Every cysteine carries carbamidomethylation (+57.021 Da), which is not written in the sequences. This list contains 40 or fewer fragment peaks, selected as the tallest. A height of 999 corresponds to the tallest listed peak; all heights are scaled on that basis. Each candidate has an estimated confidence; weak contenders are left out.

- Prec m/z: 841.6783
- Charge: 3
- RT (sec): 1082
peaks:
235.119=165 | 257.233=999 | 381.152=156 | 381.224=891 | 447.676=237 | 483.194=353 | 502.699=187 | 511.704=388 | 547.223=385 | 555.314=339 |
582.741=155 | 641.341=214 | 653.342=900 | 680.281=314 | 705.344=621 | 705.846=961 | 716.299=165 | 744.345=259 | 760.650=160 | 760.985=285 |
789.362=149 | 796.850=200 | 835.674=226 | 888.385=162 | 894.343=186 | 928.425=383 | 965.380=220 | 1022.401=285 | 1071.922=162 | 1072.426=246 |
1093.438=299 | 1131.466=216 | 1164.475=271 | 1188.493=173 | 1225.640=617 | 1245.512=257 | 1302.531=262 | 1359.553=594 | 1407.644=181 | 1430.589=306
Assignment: DQHGGGGGGGGGAGAAGGGGGGENYDDPHK - 90%
PTMs: none; Formula: C99H143N37O42; Calculated mass: 2522.0191 Da; Error: -2.4 ppm; Bonds covered: 13 of 29; From protein: Heterogeneous nuclear ribonucleoprotein L (HNRNPL, P14866); Location: 68-97; Species: Homo sapiens; Peptide ends: one end was not made by the enzyme; Stretches of unproven order: D1-Q2, G21-E23, N24-D27, P28-K30
Ions assigned: {"y3": 381.224, "y14": 1359.553, "b14²⁺": 511.704, "b15²⁺": 547.223, "b13²⁺": 483.194, "y14²⁺": 680.281, "y15": 1430.589, "b15": 1093.438, "b14": 1022.401, "y28³⁺ iso1": 760.985, "b16": 1164.475, "y13": 1302.531, "y12": 1245.512, "b12²⁺": 447.676, "prec-H2O³⁺": 835.674, "b13": 965.380, "y10": 1131.466, "b14-H2O²⁺": 502.699, "b12": 894.343, "y11": 1188.493, "internal PH": 235.119, "y7": 888.385, "y28³⁺": 760.650, "b3": 381.152, "b16²⁺": 582.741}

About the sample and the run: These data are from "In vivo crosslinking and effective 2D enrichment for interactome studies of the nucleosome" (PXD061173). The sample was taken from Homo sapiens. Sample conditions: strain: K562; material: whole cells; treatment: in vivo crosslinking with DSBSO; dose: 2 mM DSBSO; extract: DBCO bead affinity enrichment of crosslinked peptides, size exclusion fractionation; fraction: SEC fraction 9. The proteins had been digested by trypsin. Spectra from Orbitrap Eclipse, fragmentation method HCD.